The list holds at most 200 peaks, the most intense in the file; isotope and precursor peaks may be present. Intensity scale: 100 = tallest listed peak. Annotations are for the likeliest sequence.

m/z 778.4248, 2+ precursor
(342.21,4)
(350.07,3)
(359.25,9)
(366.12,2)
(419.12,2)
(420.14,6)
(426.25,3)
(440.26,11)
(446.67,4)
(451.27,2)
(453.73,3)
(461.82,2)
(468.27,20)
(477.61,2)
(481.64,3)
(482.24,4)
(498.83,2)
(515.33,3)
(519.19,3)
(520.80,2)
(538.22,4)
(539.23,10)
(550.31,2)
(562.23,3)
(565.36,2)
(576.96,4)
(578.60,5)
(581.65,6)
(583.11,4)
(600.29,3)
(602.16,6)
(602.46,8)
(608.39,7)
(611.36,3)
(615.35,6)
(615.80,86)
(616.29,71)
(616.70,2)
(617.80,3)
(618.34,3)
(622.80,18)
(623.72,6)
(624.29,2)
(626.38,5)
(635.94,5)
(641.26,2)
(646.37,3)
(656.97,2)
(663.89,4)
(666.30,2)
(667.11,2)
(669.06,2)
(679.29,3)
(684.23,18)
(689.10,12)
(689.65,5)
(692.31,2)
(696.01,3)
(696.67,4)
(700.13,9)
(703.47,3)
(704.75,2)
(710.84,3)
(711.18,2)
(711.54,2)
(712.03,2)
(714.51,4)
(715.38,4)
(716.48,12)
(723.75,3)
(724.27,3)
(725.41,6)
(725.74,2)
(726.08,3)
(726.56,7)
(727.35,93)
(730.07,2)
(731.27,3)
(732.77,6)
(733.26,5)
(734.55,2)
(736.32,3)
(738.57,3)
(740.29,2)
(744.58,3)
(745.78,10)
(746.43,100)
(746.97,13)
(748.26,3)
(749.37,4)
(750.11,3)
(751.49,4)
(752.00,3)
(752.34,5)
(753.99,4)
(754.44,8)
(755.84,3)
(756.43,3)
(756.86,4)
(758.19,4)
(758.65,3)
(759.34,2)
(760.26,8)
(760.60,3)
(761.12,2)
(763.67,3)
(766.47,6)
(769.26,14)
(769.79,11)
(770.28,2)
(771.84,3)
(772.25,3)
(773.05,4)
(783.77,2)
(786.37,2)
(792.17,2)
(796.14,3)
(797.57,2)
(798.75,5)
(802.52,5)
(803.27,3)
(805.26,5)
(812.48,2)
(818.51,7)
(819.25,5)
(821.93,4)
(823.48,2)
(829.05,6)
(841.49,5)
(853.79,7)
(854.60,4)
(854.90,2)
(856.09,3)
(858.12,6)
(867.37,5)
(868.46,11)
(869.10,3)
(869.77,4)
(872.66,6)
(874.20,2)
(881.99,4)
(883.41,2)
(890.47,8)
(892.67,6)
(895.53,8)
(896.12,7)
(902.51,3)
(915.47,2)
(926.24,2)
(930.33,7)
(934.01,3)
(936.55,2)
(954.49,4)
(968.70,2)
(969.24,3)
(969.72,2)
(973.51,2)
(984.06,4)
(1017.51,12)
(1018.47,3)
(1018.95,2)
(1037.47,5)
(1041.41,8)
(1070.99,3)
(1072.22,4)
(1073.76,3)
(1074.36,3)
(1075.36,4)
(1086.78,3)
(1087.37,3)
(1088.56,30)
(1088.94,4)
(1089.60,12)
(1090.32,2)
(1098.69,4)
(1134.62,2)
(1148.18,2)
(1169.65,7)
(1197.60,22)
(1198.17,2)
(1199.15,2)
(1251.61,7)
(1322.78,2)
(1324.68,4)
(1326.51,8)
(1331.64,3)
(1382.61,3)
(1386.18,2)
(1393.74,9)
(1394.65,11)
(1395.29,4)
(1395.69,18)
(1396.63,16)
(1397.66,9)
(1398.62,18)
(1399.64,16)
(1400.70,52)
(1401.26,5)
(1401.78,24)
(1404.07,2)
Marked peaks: y3 (359.25), y5 (515.33), y10 (1017.51), y11 (1088.56), b1 (468.27), b2 (539.23), b3 (626.38), b4 (754.44), b5 (841.49), b6 (954.49), b7 (1041.41), b9 (1197.60), a1 or y4-18 (440.26), p-18^2 (769.26), y10+i (1018.47)
Suggested sequence: (tmtpro)-YASQSISGVPSR - probable, 90%
Mods: a TMTpro tag on the N-terminus | Monoisotopic mass: 1554.8327 Da | Residues the ladder does not order: G8-V9, P10-R12

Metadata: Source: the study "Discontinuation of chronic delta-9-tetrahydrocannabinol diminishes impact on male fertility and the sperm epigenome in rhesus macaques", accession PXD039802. Origin (species): Macaca mulatta. Seminal fluid proteins digested on S-Trap micro with trypsin, labelled with TMTpro 18-plex in two plexes with pooled references; 2D reversed-phase fractionation (20 fractions), 140-min LC, Orbitrap Fusion SPS-MS3. Recorded for this sample: run type: fraction series; material: seminal fluid; mixed conditions: pre-THC, moderate THC, heavy THC and post-discontinuation samples plus pooled reference. The proteins were cleaved with trypsin. Data acquired on Orbitrap Fusion. Low-resolution MS/MS; allow 0.5 m/z on fragment masses.